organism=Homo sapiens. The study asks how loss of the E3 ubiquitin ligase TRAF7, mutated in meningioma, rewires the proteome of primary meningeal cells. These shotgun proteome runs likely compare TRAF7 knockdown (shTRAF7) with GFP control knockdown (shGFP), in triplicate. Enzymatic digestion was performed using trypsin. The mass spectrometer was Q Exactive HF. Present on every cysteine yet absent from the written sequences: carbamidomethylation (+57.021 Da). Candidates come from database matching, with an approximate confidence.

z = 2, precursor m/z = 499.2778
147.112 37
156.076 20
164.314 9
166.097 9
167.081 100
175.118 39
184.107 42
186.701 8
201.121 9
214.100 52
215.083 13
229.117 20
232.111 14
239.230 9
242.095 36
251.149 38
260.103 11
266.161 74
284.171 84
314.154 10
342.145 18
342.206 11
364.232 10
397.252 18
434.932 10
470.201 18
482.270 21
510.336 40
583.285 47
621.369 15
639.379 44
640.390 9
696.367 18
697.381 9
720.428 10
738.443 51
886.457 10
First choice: QMVEILHK
Certainty: 99%
PTMs: none; Precursor mass error: -1.6 ppm; Intensity explained: 62%; Bonds covered: 6 of 7; Protein: Glutaredoxin-3 (GLRX3, O76003); Location: 164-171; Precursor neutral mass: 996.541 Da
Peak assignments: 147.112 is y1+ | 201.121 is int. VE-CO | 229.117 is int. VE | 232.111 is a2+ | 242.095 is b2-H2O+ | 251.149 is int. LH | 260.103 is b2+ | 266.161 is y2-H2O+ | 284.171 is y2+ | 342.145 is b3-NH3+ | 364.232 is int. ILH | 397.252 is y3+ | 470.201 is b4-H2O+ | 510.336 is y4+ | 583.285 is b5-H2O+ | 621.369 is y5-H2O+ | 639.379 is y5+ | 696.367 is b6-H2O+ | 720.428 is y6-H2O+ | 738.443 is y6+